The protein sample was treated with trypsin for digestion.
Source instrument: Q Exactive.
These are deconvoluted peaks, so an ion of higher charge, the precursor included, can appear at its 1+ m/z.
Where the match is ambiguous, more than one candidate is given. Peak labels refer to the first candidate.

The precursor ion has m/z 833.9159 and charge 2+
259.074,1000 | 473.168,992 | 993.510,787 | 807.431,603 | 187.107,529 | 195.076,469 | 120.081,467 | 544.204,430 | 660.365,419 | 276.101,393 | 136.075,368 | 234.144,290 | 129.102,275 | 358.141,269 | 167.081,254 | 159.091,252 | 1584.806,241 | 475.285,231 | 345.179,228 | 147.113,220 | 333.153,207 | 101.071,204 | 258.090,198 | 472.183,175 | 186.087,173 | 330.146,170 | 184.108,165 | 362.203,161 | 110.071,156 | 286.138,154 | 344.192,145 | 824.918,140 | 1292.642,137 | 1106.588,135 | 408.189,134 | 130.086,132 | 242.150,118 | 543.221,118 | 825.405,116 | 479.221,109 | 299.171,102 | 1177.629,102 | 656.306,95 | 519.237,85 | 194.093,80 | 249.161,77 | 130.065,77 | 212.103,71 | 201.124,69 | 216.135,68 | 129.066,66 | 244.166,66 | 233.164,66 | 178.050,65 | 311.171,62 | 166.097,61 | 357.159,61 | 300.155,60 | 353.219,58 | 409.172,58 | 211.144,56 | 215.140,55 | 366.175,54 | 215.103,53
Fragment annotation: y1 147.113, y2 234.144, y3 362.203, y4 475.285, y6 660.365, y7 807.431, y8 993.510, y9 1106.588, y10 1177.629, y11 1292.642, b2 276.101, y1-H2O 129.102, y1-NH3 130.086, y2-H2O 216.135, y3-H2O 344.192, y3-NH3 345.179, b2-CH4SO 212.103, b2-H2O 258.090, b2-NH3 259.074, b3-CH4SO 311.171, b3-H2O 357.159, b3-NH3 358.141, b4-H2O 472.183, b4-NH3 473.168, b5-H2O 543.221, b5-NH3 544.204, b6-H2O 656.306, a1 101.071, p-H2O²⁺ 824.918, p-NH3²⁺ 825.405, int. GQ 186.087, int. VD-CO 187.107, int. VD 215.103, int. QL 242.150, int. VDA 286.138, int. GQL 299.171, int. DAI 300.155, int. FGQ 333.153, Imm-F 120.081, Imm-W 159.091
Matches:
- QM[Oxidation]VDAIWFGQLQSK (prob. 0.99)
Modified residues: oxidation on M2
Chemical formula: C75H115N19O22S
Theoretical neutral mass: 1665.8185 Da
Precursor mass error: -0.7 ppm
Explained intensity: 77%
Bonds covered: 11 of 13
Measured neutral mass: 1665.817 Da